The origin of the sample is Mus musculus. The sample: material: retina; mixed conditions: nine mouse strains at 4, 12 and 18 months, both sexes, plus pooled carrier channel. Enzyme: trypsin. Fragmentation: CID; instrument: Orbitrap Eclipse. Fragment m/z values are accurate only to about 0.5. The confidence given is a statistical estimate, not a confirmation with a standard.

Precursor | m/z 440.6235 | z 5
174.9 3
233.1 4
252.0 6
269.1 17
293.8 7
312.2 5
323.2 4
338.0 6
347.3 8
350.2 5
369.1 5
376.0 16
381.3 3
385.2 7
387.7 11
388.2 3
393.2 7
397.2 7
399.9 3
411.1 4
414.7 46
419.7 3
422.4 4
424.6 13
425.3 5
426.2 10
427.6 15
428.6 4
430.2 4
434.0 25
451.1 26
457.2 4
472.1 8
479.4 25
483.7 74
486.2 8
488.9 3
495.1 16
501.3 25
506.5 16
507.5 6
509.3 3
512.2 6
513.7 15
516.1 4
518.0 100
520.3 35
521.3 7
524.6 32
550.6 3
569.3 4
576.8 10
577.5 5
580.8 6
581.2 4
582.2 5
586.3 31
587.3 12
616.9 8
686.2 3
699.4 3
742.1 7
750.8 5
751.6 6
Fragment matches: y2 +HR = 312.2; y3 +N = 426.2; y4 +C[Carbamidomethyl] = 586.3; y5 +I = 699.4; y7^2 +NS = 451.1; y8^2 +F = 524.6; y9^3 +L = 387.7; b6^2 = 520.3; b7^2 +L = 576.8; b9^3 +FN = 472.1; b10^3 +S = 501.3; y4 M+1 = 587.3
Candidate peptides:
#1 [TMTpro]-MHESLHLFNSIC[Carbamidomethyl]NHR (99%)
Modified residues: a TMTpro tag on the N-terminus and carbamidomethylation on C12
Formula: C88[13C]7H148N28[15N]2O26S2
Precursor mass error: +0.6 ppm
Matched intensity: 27%